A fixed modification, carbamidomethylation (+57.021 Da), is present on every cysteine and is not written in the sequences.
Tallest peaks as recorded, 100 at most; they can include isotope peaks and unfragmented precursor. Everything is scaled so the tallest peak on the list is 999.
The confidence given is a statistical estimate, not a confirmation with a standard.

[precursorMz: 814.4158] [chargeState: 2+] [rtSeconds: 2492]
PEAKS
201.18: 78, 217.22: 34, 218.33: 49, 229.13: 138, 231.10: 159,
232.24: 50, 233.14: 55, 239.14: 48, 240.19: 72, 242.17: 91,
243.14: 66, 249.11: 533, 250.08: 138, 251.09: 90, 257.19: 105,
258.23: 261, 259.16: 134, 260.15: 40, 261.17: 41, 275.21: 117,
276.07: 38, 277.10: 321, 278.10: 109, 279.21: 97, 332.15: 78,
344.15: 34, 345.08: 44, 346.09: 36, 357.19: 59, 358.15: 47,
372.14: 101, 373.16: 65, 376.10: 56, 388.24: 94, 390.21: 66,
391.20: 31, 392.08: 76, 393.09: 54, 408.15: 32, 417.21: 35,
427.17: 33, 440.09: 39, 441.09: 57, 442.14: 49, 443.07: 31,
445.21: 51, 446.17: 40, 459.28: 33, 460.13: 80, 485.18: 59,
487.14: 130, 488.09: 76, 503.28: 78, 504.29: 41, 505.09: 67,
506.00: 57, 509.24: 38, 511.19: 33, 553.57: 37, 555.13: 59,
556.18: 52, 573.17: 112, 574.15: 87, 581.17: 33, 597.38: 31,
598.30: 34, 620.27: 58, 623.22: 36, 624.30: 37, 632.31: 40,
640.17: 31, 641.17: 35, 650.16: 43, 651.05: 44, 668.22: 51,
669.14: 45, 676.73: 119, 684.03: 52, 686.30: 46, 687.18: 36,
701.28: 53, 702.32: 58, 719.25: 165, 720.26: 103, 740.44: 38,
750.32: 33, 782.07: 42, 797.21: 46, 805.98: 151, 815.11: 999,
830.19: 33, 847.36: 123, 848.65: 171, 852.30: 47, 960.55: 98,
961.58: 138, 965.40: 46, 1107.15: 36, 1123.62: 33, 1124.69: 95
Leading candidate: EFLDYLKSEDIQK, probability 0.99
Formula: C74H114N16O25 | Calculated mass: 1626.8141 Da | Explained intensity: 29% | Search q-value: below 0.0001 | From protein: Phosphate-binding protein PstS (pstS, P46338) | Observed mass: 1626.817 Da
What each peak is:
275.21 → y2
388.24 → y3
503.28 → y4
632.31 → y5
719.25 → y6
847.36 → y7
960.55 → y8
1123.62 → y9
277.10 → b2
390.21 → b3
505.09 → b4
668.22 → b5
257.19 → y2-H2O
258.23 → y2-NH3
702.32 → y6-NH3
372.14 → b3-H2O
487.14 → b4-H2O
249.11 → a2

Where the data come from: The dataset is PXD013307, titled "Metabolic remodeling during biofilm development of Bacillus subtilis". Source species: Bacillus subtilis subsp. subtilis NCIB 3610 = ATCC 6051 = DSM 10. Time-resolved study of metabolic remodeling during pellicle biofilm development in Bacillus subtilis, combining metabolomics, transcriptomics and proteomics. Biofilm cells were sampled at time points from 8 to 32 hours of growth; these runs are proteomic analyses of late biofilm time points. Conditions of this sample: strain: NCIB 3610; material: pellicle biofilm cells; time: 28 h. Enzyme used for proteolysis: trypsin. Fragmentation was carried out by HCD. Expect fragment mass errors of up to 0.5 m/z.